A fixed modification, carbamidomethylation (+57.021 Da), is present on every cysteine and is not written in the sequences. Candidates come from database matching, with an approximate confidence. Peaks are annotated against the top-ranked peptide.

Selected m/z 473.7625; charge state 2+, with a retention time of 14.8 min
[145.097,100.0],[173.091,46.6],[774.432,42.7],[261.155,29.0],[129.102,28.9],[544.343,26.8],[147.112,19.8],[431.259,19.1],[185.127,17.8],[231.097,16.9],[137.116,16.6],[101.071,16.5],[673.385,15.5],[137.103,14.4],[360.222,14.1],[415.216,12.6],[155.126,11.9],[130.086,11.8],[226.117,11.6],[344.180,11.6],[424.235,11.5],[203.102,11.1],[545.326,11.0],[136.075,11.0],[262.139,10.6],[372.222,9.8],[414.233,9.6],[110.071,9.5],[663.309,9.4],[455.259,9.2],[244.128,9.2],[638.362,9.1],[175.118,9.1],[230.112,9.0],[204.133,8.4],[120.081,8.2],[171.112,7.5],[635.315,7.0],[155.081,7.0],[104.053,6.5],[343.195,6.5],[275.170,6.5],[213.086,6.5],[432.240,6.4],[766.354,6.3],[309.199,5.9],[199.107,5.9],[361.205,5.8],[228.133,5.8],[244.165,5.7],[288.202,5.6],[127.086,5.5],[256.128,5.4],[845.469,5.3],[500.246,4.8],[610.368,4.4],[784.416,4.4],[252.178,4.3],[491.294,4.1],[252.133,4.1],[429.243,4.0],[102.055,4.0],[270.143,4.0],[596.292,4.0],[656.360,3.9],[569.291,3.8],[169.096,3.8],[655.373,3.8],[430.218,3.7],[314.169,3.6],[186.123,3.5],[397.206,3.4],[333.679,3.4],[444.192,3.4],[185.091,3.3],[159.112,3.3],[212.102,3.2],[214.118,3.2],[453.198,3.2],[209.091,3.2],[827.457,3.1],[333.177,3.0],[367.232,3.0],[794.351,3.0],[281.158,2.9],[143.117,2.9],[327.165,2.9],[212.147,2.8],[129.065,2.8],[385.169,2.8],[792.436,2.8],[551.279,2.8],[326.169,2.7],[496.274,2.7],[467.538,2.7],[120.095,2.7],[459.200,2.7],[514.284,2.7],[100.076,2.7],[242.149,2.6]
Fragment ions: y1 +K = 147.11; y2 +N = 261.16; y3 +V = 360.22; y4 +A = 431.26; y5 +L = 544.34; y6 +Q[Deamidated] = 673.39; y7 +T = 774.43; y8 +A = 845.47; b2 +TA = 173.09; y1-H2O = 129.10; y1-NH3 = 130.09; y2-NH3 = 244.13; y3-NH3 = 343.20; y4-NH3 = 414.23; y6-NH3 = 656.36; y8-H2O = 827.46; b2-H2O = 155.08; b3-H2O = 256.13; b4-H2O = 385.17; b6-H2O = 569.29; a2 = 145.10; internal AV-CO = 143.12; internal AV = 171.11; internal LA = 185.13; internal VN-CO = 186.12; internal TQ[Deamidated]-CO = 203.10; internal TQ[Deamidated]-H2O = 213.09; internal VN = 214.12; internal TQ[Deamidated] = 231.10; internal Q[Deamidated]LA = 314.17; internal TQ[Deamidated]L-H2O = 326.17; internal TQ[Deamidated]L = 344.18; internal ATQ[Deamidated]L = 415.22
Peptide call: TATQ[Deamidated]LAVNK, 0.98
Calculated monoisotopic mass: 945.5131 Da
Mass error: -2.8 ppm
Explained intensity: 56%
Cleavages seen: 8 of 8
Protein: T-complex protein 1 subunit eta (CCT7, Q99832)
Location: 127-135
Organism: Homo sapiens
Measured neutral mass: 945.510 Da
Residues whose order the peaks leave open: none

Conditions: organism=Homo sapiens. The sample: strain: HEK293; material: cells; extract: total proteome; method: SILAC labelling; fraction: 11. Protease: trypsin. Fragmented using HCD.